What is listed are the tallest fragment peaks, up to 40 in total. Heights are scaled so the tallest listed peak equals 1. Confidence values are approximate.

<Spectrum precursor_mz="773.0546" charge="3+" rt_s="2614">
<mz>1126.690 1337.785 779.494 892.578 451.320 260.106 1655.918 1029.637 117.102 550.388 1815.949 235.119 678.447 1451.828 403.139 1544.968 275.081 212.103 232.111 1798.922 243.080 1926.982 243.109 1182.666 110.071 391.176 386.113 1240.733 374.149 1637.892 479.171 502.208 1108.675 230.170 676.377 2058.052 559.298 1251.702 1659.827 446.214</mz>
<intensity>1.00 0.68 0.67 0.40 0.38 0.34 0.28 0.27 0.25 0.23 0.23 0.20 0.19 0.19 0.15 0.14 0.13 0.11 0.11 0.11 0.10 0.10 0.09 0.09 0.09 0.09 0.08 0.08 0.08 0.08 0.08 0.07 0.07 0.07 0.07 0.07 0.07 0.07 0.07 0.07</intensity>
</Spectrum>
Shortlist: {"VC[+57.0215]NQC[+57.0215]GFNPNPHLTQVK[+304.2071]": 0.99}
Chemical formula: C93[13C]7H158N28[15N]2O29S2
Calculated monoisotopic mass: 2316.1428 Da
Mass error: -0.4 ppm
Share of listed intensity explained: 86%
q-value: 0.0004
Protein's organism: Rattus norvegicus
Residues the ladder does not order: V1-C2, G6-F7
Fragment matches: [(1126.690, "y(7)"), (1337.785, "y(9)"), (779.494, "y(4)"), (892.578, "y(5)"), (451.320, "y(1)"), (260.106, "b(2)"), (1655.918, "y(12)"), (1029.637, "y(6)"), (550.388, "y(2)"), (1815.949, "y(13)"), (235.119, "int. PH"), (678.447, "y(3)"), (1451.828, "y(10)"), (403.139, "int. C[+57.0215]NQ"), (275.081, "int. C[+57.0215]N"), (212.103, "int. NP"), (232.111, "a(2)"), (1798.922, "y(13)-NH3"), (1926.982, "y(14)-NH3"), (243.109, "int. NQ"), (110.071, "Imm-H"), (1240.733, "y(8)"), (374.149, "b(3)"), (479.171, "int. C[+57.0215]GFN"), (502.208, "b(4)"), (1108.675, "y(7)-H2O"), (676.377, "int. PHLTQV"), (2058.052, "y(15)"), (559.298, "int. PNPHL"), (446.214, "int. PNPH")]

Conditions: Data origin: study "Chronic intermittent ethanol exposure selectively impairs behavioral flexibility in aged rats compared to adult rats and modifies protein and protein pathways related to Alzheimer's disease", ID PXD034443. The sample analysed here came from Rattus norvegicus. The sample: material: hippocampus; time: young adult (8 weeks old at start); tmt mix: ethanol gavage and water gavage rats; fraction: 23. The peptides result from digestion with trypsin. The instrument used was Q Exactive HF.